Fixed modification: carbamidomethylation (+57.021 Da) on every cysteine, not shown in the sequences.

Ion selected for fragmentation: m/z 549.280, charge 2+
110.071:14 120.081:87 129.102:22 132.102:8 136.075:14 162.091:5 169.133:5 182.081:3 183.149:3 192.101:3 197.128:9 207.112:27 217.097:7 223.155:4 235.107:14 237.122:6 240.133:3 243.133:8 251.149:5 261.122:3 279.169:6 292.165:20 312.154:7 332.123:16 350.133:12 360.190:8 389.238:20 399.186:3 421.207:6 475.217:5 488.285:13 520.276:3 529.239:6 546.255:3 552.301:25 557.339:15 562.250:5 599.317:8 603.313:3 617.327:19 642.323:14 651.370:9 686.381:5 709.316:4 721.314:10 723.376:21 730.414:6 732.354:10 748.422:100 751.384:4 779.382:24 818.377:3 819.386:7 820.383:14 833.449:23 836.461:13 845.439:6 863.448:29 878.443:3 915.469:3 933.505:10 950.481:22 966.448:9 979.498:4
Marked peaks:
132.102	y1
389.238	y3
552.301	y4
651.370	y5
748.422	y6
863.448	y7
950.481	y8
235.107	b2
350.133	b3
546.255	b5
709.316	b6
966.448	b8
243.133	y2-H2O
730.414	y6-H2O
845.439	y7-H2O
217.097	b2-H2O
332.123	b3-H2O
820.383	b7-NH3
475.217	b8-NH3 2+
207.112	a2
169.133	int PV-CO
197.128	int PV
292.165	int YK
312.154	int DPV
360.190	int PVY
399.186	int SDPV
421.207	int YKE
488.285	int PVYK
520.276	int VYKE
617.327	int PVYKE
120.081	imm(F)
136.075	imm(Y)
Sequence: FSDPVYKEI [99%]
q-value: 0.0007
Precursor neutral mass: 1096.545 Da
Order not fixed by the main ion series: K7-E8
Likely co-fragmented peptide: HLYDIHVTV (2+), giving b2 251.149, b4 529.239, b5 642.323, b6 779.382, b7 878.443, b8 979.498

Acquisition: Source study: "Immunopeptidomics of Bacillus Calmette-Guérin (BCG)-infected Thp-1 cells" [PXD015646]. The study looks for mycobacterial peptides presented by HLA molecules on THP-1 macrophages infected with BCG, to find new tuberculosis vaccine antigens. HLA class I (W6/32) peptides were eluted from infected cells under several conditions (live or heat-killed BCG, with or without IFN-gamma plus anti-IL10, harvested at 1 or 7 days). Each sample was split into two HPLC fraction pools. Sample conditions: organism: Homo sapiens infected with Mycobacterium bovis BCG; strain: THP-1; material: macrophage-like cells (PMA-differentiated); treatment: infection with BCG-GFP; extract: HLA class I-bound peptides (W6/32 immunoprecipitation); fraction: pooled even HPLC fractions. The experiment did not involve protease digestion of the sample. Data were collected on Orbitrap Fusion Lumos.